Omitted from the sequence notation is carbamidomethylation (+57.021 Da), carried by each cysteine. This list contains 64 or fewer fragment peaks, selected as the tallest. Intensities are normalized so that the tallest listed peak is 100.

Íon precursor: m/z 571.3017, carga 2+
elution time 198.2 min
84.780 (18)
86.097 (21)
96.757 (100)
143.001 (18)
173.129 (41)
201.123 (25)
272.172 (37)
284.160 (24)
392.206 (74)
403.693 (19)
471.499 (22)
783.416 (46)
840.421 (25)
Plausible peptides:
1. VTTGPSNNVPR, probability 90%
Modified residues: none; Calculated mass: 1140.5887 Da; Matched intensity: 58%; Cleavages seen: 4 of 10; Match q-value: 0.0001; Neutral mass: 1140.589 Da
Peaks accounted for: 392.21 [y7^2+], 783.42 [y7], 173.13 [a2], 272.17 [y2], 840.42 [y8], 201.12 [b2], 284.16 [b3-H2O]

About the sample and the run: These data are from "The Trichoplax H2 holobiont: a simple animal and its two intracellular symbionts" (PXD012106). Origin (species): Trichoplax sp. H2. Sample conditions: material: whole animals. Proteins were proteolysed with trypsin. Spectra from Q Exactive, fragmentation method HCD.